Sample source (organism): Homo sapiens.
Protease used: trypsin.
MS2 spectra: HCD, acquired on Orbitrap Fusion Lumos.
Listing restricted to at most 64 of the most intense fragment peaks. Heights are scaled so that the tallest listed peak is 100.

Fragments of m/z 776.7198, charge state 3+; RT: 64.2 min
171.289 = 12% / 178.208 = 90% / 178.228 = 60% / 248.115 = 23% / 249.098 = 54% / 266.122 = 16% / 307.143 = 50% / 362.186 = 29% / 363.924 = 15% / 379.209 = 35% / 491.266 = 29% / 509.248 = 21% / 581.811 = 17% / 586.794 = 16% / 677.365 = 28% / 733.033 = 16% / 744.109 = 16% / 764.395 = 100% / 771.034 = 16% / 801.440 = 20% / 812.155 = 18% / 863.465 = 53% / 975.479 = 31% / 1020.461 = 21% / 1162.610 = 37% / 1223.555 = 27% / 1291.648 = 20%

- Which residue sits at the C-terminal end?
  Lysine, symbol K.

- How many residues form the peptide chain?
  Its length is 19 residues.

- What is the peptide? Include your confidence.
  QHLFYGQYEGK[+114.0429]VSSVALC[+57.0215]K
Match probability: 99%
Not ruled out: none in contention

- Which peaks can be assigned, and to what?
  y2 +C[+57.0215]K at 307.143, y4 +AL at 491.266, y6 +SV at 677.365, y7 +S at 764.395, y8 +V at 863.465, y10 +GK[+114.0429] at 1162.610, y10²⁺ at 581.811, y11 +E at 1291.648, y16²⁺ at 975.479, b2 +QH at 266.122, b3 +L at 379.209, b10 at 1223.555, b2-H2O at 248.115, b2-NH3 at 249.098, b3-NH3 at 362.186, b4-NH3 at 509.248, b8-NH3 at 1020.461, p-NH3³⁺ at 771.034

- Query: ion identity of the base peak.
  At m/z 764.395: y7, corresponding to the last 7 residues (SSVALCK), charge 1+.

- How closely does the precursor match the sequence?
  The theoretical value, m/z 776.7196, yields a relative error of +0.3 ppm.

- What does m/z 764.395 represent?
  m/z: 764.395 | Ion: y7 | Description: the last 7 residues (SSVALCK), charge 1+

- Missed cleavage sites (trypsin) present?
  No missed sites.